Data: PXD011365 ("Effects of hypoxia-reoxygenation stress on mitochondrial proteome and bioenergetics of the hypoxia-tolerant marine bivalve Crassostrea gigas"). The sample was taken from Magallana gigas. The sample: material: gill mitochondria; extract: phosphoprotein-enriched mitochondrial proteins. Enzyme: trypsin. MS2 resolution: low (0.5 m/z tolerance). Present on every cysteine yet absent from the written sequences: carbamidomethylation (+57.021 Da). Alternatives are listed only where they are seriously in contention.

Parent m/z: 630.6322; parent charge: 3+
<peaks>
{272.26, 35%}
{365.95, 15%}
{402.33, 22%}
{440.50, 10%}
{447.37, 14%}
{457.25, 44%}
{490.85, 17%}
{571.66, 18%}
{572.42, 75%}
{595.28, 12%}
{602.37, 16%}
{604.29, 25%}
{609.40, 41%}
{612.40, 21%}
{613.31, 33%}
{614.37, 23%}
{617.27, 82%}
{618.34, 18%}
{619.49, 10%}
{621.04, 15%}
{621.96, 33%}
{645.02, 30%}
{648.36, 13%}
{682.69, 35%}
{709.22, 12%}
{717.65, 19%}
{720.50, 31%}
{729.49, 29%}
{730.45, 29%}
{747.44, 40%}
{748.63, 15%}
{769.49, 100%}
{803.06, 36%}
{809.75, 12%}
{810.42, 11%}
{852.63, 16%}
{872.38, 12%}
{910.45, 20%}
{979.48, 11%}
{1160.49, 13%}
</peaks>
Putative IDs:
  ADVFSQVYSYLCGQPR 0.99
Elemental formula: C84H124N22O26S
Precursor error: -1.6 ppm
Bond coverage: 9 of 15
Measured neutral mass: 1888.875 Da
Order not shown by the fragments: A1-D2, F4-Q6, S9-Y10, G13-Q14, P15-R16
Fragment assignments: 272.26 = y2+ | 365.95 = y6++ | 457.25 = y4+ | 490.85 = y8++ | 572.42 = y9++ | 617.27 = y5+ | 618.34 = y5+ isotope | 621.96 = y10++ | 648.36 = b6+ | 717.65 = b12++ | 720.50 = y12-H2O++ | 729.49 = y12++ or b7-H2O+ | 730.45 = y6+ | 747.44 = b7+ | 748.63 = b7+ isotope | 803.06 = y13++ | 809.75 = b14++ | 852.63 = y14++ | 910.45 = b8+ | 979.48 = b9-H2O+ | 1160.49 = b10+